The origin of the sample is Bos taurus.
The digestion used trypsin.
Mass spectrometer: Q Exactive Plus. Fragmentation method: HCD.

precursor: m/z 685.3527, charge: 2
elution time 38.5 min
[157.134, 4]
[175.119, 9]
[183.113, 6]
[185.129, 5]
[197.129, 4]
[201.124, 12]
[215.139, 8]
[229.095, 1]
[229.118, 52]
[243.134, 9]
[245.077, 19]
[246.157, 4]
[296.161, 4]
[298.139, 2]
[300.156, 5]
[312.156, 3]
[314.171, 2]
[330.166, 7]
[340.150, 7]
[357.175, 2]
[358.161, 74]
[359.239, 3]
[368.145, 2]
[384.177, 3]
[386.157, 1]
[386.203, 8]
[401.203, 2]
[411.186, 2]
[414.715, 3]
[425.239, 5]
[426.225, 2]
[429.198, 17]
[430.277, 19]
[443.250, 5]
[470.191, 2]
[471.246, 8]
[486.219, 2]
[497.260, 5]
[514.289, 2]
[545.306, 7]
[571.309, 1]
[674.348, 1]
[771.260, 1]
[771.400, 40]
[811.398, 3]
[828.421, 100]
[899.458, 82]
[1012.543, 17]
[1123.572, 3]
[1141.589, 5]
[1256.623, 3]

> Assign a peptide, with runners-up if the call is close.
LDELAGPEDALAR
Reliability: 99%
Not ruled out: none

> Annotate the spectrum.
  828.421 y(8)
  899.458 y(9)
  358.161 b(3)
  229.118 b(2)
  771.400 y(7)
  430.277 y(4)
  245.077 DE internal
  429.198 DELA internal
  1012.543 y(10)
  201.124 a(2)
  175.119 y(1)
  243.134 EL internal
  471.246 b(4)
  386.203 y(7)(2+)
  215.139 EL-CO internal
  545.306 y(5)
  330.166 a(3)
  340.150 b(3)-H2O
  300.156 DAL internal
  443.250 a(4)
  185.129 LA internal
  1141.589 y(11)
  157.134 LA-CO internal
  246.157 y(2)
  296.161 ELA-H2O internal
  1256.623 y(12)
  414.715 y(8)(2+)
  359.239 y(3)
  811.398 y(8)-NH3
  1123.572 y(11)-H2O
  314.171 ELA internal
  674.348 y(6)

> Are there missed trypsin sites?
Zero.

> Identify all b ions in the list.
b2, b3 and b4.